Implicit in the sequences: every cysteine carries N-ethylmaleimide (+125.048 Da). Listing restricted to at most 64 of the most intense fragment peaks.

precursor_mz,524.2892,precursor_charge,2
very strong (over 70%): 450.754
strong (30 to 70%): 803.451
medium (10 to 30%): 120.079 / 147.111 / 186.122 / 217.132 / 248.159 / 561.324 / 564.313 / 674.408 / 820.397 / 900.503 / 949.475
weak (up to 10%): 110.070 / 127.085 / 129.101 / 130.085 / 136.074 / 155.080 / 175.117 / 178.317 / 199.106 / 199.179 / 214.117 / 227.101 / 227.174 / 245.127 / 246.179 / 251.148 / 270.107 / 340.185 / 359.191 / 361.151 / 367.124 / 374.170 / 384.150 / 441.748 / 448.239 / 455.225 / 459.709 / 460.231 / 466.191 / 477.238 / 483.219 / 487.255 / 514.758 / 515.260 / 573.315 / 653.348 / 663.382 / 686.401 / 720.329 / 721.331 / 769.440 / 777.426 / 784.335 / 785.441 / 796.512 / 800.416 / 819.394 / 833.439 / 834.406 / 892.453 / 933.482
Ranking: {"FPELIAETK": "high"}
Mods: none; Calculated mass: 1046.5648 Da; Mass error: -0.9 ppm; Matched intensity: 61%; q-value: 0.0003; Measured neutral mass: 1046.564 Da; Order not shown by the fragments: A6-E7
Annotated peaks: 120.079 immonium F | 129.101 y1-18 | 130.085 y1-17 | 147.111 y1 | 199.106 int. PE-28 | 199.179 int. LI-28 | 217.132 a2 | 227.101 int. PE | 227.174 int. LI | 245.127 b2 | 248.159 y2 | 340.185 int. PEL | 359.191 y3-18 | 374.170 b3 | 441.748 y8-18^2+ | 448.239 y4 | 450.754 y8^2+ | 487.255 b4 | 561.324 y5 | 653.348 int. PELIAE | 674.408 y6 | 785.441 y7-18 | 800.416 b7 | 803.451 y7 | 900.503 y8
Likely interfering peptide: NVM(+15.99)LLPMGR (2+, m/z 523.78): 175.117 y1 | 214.117 b2 | 361.151 b3 | 460.231 y4 | 573.315 y5 | 686.401 y6 | 833.439 y7

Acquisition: The study's record names Yarrowia lipolytica and Rhodotorula toruloides. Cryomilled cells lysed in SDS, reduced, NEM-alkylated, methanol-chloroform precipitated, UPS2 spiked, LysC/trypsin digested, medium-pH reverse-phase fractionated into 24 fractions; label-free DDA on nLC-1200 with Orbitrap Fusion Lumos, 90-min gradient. Proteolysis: trypsin. Dissociation method: HCD.